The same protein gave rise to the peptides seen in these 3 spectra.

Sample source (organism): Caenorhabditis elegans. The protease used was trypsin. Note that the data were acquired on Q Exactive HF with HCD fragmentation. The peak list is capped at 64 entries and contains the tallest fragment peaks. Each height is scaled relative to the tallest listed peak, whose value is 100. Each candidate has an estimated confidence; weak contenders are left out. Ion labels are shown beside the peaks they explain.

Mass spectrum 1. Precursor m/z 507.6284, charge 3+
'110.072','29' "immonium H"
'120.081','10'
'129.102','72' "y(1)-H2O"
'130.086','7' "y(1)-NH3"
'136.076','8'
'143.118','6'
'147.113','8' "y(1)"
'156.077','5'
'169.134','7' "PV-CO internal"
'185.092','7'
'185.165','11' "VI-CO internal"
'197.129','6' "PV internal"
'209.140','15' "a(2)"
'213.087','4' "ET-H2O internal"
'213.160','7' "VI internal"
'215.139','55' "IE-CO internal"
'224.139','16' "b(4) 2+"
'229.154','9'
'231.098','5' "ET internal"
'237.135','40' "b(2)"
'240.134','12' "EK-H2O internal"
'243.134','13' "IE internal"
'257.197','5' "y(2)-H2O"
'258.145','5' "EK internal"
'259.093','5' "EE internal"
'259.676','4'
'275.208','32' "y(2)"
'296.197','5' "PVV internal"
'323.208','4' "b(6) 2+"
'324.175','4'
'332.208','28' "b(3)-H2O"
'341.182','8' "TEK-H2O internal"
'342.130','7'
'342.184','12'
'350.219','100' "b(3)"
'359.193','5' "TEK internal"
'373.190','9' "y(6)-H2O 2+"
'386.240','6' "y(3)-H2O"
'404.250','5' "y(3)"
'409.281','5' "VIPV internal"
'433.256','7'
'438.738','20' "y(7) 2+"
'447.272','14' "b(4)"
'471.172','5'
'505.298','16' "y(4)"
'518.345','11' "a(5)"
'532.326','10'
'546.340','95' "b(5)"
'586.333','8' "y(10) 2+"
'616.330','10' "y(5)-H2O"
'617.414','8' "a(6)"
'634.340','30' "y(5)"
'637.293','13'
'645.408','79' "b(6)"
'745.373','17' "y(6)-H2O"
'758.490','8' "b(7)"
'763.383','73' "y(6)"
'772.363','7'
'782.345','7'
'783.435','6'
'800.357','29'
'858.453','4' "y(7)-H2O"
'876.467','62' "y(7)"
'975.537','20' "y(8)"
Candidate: HVIPVVIEETEKK, very high, 99%

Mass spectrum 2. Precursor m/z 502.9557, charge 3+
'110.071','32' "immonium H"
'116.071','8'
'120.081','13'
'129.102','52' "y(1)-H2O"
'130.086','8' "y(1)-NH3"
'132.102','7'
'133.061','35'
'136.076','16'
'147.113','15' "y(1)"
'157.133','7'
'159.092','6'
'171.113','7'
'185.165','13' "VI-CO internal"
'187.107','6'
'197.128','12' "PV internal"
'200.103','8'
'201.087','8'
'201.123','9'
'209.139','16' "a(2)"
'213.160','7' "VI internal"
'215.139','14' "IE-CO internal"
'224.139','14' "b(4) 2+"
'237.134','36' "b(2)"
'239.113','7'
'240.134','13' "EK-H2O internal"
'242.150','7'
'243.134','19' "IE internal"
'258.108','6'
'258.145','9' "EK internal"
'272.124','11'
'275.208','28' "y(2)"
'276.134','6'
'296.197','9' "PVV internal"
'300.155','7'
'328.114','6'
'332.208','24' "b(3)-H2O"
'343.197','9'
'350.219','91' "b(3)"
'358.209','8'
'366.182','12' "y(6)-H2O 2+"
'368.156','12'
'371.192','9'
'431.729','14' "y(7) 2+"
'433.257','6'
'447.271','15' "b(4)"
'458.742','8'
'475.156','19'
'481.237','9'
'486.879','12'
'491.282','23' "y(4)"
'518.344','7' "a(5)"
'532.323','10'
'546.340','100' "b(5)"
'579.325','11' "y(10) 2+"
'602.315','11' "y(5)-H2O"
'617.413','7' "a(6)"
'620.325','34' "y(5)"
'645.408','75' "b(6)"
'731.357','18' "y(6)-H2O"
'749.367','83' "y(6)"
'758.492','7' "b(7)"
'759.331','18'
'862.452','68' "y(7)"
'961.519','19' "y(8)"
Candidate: HVIPVVIEESEKK, very high, 99%

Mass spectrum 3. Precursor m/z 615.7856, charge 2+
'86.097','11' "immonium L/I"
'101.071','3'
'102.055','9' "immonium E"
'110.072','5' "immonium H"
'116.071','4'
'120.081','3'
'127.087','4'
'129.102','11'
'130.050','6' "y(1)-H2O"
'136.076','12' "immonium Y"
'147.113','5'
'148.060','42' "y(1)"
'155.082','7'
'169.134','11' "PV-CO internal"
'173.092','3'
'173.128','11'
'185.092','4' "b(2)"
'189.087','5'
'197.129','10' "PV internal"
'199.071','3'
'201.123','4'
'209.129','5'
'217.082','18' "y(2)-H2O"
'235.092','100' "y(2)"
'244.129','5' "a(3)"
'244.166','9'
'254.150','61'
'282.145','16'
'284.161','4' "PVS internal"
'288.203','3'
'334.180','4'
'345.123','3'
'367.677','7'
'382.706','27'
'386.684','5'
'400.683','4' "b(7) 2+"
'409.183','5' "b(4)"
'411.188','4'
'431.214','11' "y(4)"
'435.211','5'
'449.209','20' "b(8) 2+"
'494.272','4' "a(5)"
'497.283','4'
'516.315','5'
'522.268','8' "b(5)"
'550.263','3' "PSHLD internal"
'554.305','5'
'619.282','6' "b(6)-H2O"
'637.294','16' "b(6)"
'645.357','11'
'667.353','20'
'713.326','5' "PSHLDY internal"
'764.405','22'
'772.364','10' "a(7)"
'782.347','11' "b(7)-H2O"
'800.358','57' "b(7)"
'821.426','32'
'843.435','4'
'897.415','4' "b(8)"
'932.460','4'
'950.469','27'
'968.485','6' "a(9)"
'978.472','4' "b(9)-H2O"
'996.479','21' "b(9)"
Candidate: SPSHLDYPVSE, very high, 99%

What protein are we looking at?
63 kDa sperm flagellar membrane protein (CELE_ZC247.1, G5EBP5).